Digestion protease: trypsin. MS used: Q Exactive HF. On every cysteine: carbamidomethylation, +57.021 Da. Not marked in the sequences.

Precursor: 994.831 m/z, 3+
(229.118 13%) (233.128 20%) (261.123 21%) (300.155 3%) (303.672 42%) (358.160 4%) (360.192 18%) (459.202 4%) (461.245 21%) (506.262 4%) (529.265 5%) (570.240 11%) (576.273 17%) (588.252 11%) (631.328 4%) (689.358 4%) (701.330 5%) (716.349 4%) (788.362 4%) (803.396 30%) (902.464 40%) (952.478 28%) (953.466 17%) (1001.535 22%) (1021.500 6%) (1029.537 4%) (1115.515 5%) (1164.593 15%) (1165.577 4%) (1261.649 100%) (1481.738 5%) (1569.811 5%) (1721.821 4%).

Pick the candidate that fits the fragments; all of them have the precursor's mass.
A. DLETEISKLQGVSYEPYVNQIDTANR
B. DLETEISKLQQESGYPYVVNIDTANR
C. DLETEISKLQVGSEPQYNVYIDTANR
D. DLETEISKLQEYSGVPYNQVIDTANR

B, i.e. DLETEISKLQQESGYPYVVNIDTANR. b and y ions with a match: 11 for A, 19 for B, 11 for C and 11 for D.

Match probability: 0.99
Matched peaks:
* 229.118 = b(2)
* 233.128 = internal-YP-CO
* 261.123 = internal-YP
* 358.160 = b(3)
* 360.192 = y(3)
* 459.202 = b(4)
* 461.245 = y(4)
* 506.262 = b(9)-H2O^2+
* 570.240 = b(5)-H2O
* 576.273 = y(5)
* 588.252 = b(5)
* 631.328 = y(11)^2+
* 689.358 = y(6)
* 701.330 = b(6)
* 788.362 = b(7)
* 803.396 = y(7)
* 902.464 = y(8)
* 1001.535 = y(9)
* 1029.537 = b(9)
* 1164.593 = y(10)
* 1261.649 = y(11)
* 1481.738 = y(13)
* 1721.821 = b(15)